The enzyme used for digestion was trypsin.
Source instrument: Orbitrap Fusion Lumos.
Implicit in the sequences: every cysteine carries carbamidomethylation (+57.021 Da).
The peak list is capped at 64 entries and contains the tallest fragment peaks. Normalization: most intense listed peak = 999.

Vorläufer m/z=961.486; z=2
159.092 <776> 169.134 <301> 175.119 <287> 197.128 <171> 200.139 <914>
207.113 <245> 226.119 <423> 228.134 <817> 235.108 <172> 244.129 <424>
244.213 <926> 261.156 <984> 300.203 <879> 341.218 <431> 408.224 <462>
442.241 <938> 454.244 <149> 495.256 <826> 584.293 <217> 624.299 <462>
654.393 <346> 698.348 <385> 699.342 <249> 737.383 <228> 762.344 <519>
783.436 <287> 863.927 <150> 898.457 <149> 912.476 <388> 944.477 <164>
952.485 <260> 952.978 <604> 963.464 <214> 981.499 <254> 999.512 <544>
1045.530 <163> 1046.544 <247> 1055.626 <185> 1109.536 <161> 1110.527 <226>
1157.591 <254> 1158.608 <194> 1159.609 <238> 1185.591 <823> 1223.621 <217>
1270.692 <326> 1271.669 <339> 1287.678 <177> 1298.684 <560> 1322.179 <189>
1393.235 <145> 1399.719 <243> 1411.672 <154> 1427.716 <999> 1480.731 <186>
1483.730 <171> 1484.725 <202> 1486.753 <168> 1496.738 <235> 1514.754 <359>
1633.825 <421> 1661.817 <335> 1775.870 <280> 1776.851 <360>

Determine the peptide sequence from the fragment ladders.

With a charge of 2+, the precursor at m/z 961.486 amounts to 1920.957 Da as a neutral molecule.

y ladder as read from the C-terminus, with water plus a proton (19.018) as the base:
y2 261.156: +242.138 = a mass that would fit E + L/I, or K + N
y3 408.224: +147.068 = F
y4 495.256: +87.032 = S
y5 624.299: +129.043 = E
y6 737.383: +113.084 = L/I
y 1480.731: +743.348 = an unresolved gap
The last y ion falls 441.23 short of MH+, which corresponds to an unresolved gap

b ions, from the N-terminus, starting at a proton (1.007):
b 442.241: +441.234 = an unresolved gap
b 654.393: +212.152 = a mass that would fit L/I + V
b 783.436: +129.043 = E
b 912.476: +129.040 = E
b 999.512: +87.036 = S
b 1185.591: +186.079 = W
b 1298.684: +113.093 = L/I
b 1427.716: +129.032 = E
b 1514.754: +87.038 = S
b 1661.817: +147.063 = F
b 1775.870: +114.053 = N
What remains between the final b ion and the whole peptide (MH+, less water)? 128.08 = K

Result: <441.234><212.152>EESWLESFNK, incomplete where a mass is shown. Mass does not tell L from I, so L stands for either.

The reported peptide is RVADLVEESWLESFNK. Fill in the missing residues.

The gap of 441.234 is RVAD, calculated 441.234.
The gap of 212.152 is LV, calculated 212.152.
Its calculated mass is 1920.958 Da, and the precursor gives 1920.957.

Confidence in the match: firm, 99%
Annotated peaks: {"y_2": 261.156, "y_3": 408.224, "y_4": 495.256, "y_5": 624.299, "y_6": 737.383, "y_12": 1480.731, "b_4": 442.241, "b_6": 654.393, "b_7": 783.436, "b_8": 912.476, "b_9": 999.512, "b_10": 1185.591, "b_11": 1298.684, "b_12": 1427.716, "b_13": 1514.754, "b_14": 1661.817, "b_15": 1775.870, "y_2-17": 244.129, "b_9-18": 981.499, "b_10-18(2+)": 584.293, "b_13-18": 1496.738, "a_10": 1157.591, "a_12": 1399.719, "a_13": 1486.753, "a_14": 1633.825, "precursor-18(2+)": 952.485, "precursor-17(2+)": 952.978, "int SF-28": 207.113, "int SF": 235.108, "W immonium": 159.092}